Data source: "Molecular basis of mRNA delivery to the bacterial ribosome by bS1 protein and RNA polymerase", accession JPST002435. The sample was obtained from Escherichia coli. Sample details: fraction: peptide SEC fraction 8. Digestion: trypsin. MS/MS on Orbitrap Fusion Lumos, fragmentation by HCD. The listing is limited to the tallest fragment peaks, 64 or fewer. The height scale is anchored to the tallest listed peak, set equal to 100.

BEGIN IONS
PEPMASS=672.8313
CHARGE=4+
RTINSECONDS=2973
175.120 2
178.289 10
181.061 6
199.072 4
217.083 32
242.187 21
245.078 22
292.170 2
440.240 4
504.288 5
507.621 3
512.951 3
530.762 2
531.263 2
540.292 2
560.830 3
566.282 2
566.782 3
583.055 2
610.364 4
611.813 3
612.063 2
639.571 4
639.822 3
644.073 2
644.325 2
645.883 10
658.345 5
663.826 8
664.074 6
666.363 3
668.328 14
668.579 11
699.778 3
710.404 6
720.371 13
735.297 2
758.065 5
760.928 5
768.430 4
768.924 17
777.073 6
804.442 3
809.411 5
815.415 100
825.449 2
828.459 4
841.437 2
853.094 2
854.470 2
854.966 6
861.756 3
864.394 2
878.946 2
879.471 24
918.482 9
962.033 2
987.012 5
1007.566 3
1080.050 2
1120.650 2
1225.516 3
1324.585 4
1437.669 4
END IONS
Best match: DEN(+0.98)GIWHGEETEAVLKPEIVHER
Match confidence: tentative
Other possibilities: DEN(+0.98)GIWHGEETEAVLKPELVHER (tentative)
Mass alone cannot separate the I and L versions.
Measured neutral mass: 2687.296 Da
What each peak is (top candidate): 175.120: y1, 540.292: y4, 879.471: y7, 440.240: y7++, 1007.566: y8, 504.288: y8++, 1120.650: y9, 560.830: y9++, 610.364: y10++, 645.883: y11++, 710.404: y12++, 760.928: y13++, 507.621: y13+++, 825.449: y14++, 918.482: y16++, 987.012: y17++, 658.345: y17+++, 1080.050: y18++, 720.371: y18+++, 758.065: y19+++, 777.073: y20+++, 583.055: y20++++, 815.415: y21+++, 611.813: y21++++, 644.073: y22++++, 245.078: b2, 699.778: b12++, 735.297: b13++, 217.083: a2, 668.328: precursor-H2O++++, 668.579: precursor-NH3++++, 242.187: int. LK, 612.063: y21++++ isotope, 644.325: y22++++ isotope